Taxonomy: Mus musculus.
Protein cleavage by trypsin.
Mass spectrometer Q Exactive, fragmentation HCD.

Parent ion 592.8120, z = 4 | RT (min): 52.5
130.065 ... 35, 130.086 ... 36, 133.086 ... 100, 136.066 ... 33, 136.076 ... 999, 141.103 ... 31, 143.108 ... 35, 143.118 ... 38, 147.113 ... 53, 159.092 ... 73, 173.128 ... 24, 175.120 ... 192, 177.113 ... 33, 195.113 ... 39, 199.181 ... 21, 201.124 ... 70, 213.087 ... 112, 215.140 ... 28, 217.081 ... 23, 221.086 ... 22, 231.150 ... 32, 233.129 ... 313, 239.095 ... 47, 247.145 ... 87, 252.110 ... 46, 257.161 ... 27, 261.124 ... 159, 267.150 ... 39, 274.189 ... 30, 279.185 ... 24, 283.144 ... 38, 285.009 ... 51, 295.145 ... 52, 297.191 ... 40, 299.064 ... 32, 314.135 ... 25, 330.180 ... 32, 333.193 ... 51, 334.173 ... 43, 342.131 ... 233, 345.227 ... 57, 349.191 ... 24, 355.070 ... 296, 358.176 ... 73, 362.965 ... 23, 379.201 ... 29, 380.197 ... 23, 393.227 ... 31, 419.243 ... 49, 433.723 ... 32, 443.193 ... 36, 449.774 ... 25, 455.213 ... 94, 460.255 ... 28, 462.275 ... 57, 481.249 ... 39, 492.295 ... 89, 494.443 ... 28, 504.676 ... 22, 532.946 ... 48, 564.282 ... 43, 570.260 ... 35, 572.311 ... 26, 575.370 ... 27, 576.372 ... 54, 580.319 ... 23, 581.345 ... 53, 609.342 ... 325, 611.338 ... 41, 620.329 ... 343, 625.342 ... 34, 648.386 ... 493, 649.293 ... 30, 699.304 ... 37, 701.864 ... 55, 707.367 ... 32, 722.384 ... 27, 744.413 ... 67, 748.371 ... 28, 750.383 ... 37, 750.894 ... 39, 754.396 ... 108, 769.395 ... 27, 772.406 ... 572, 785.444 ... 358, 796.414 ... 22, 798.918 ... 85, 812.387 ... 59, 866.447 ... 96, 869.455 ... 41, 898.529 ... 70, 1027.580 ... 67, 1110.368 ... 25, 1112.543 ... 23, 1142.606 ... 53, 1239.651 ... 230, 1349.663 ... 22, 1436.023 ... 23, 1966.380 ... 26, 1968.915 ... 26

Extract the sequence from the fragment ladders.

Precursor (4+) at m/z 592.8120: neutral mass 2367.219 Da.

For the y series, read from the C-terminus and start from water plus a proton (19.018):
y1 175.120: +156.102 = R
y2 274.189: +99.069 = V
y3 345.227: +71.038 = A
y4 492.295: +147.068 = F
y? 648.386: +156.091 = perhaps R, or G + V (order unknown)
y? 785.444: +137.058 = H
y? 898.529: +113.085 = L/I
y? 1027.580: +129.051 = E
y? 1142.606: +115.026 = D
y? 1239.651: +97.045 = P
From the last y ion to the whole peptide (MH+): 1128.58 = a gap of unknown composition

In the b series, reading runs from the N-terminus and begins at a proton (1.007):
b? 462.275: +461.268 = a gap of unknown composition
b? 609.342: +147.067 = F
b? 772.406: +163.064 = Y
b? 869.455: +97.049 = P

The complement of y 1239.651 lies 260.13 from b 869.455: perhaps L/I + M(+15.99), or P + Y (order unknown)

Combined: [461.268]FYP[260.13]PDELH[156.091]FAVR. These steps give only the mass of each gap. Mass does not tell L from I, so L stands for either.

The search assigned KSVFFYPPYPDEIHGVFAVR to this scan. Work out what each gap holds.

Gap 461.268 -> KSVF (461.264)
Gap 260.13 -> PY (260.116)
Gap 156.091 -> GV (156.090)
Calculated mass 2367.205 Da; observed 2367.219 Da.

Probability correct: 99%
Annotated peaks: 175.12 y1 +R, 274.19 y2 +V, 345.23 y3 +A, 492.30 y4 +F, 648.39 y6 +GV, 785.44 y7 +H, 393.23 y7^2, 898.53 y8 +I, 449.77 y8^2, 1027.58 y9 +E, 1142.61 y10 +D, 1239.65 y11 +P, 620.33 y11^2, 701.86 y12^2 +Y, 750.38 y13^2 +P, 798.92 y14^2 +P, 532.95 y14^3, 462.28 b4, 609.34 b5 +F, 772.41 b6 +Y, 869.46 b7 +P, 257.16 y2-NH3, 297.19 b3-H2O, 754.40 b6-H2O, 1112.54 b9-NH3, 581.35 a5, 744.41 a6, 195.11 int PP, 213.09 int PD, 233.13 int YP-CO, 247.15 int VF, 261.12 int YP, 267.15 int FF-CO, 295.15 int FF, 342.13 int PDE, 358.18 int YPP, 380.20 int EIH, 455.21 int PDEI, 481.25 int SVFF, 570.26 int PPYPD, 649.29 int PDEIHG, 699.30 int PPYPDE, 136.08 imm. Y